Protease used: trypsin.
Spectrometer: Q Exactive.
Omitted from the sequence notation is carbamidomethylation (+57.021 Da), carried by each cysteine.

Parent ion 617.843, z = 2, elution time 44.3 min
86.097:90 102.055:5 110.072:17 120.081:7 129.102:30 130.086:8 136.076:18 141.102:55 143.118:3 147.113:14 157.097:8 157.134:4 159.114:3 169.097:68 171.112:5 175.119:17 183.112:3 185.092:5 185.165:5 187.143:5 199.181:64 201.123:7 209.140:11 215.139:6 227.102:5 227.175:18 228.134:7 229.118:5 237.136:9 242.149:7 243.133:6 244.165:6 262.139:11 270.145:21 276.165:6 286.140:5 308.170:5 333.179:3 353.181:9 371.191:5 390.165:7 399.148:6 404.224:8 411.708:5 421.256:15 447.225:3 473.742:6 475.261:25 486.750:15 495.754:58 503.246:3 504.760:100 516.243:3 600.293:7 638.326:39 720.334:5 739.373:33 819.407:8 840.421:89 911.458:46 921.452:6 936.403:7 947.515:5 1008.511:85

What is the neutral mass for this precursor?
A neutral mass of 1233.671 Da follows from (m/z − 1.00728) × 2.

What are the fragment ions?
175.12 (y1+) | 276.17 (y2+) | 404.22 (y3+) | 475.26 (y4+) | 638.33 (y5+) | 739.37 (y6+) | 840.42 (y7+) | 911.46 (y8+) | 1008.51 (y9+) | 504.76 (y9++) | 227.18 (b2+) | 411.71 (y7-H2O++) | 447.23 (y8-H2O++) | 495.75 (y9-H2O++) | 199.18 (a2+) | 141.10 (internal PA-CO) | 169.10 (internal PA) | 270.15 (internal PAT) | 371.19 (internal PATT) | 86.10 (Imm-L/I) | 136.08 (Imm-Y)

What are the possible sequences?
LIPATTYAQTR - confident

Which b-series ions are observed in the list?
b2.

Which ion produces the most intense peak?
m/z 504.760 is identified as y9++, representing the last 9 residues (PATTYAQTR), charge 2+.

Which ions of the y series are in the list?
y1, y2, y3, y4, y5, y6, y7, y8 and y9.

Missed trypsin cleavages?
It has none.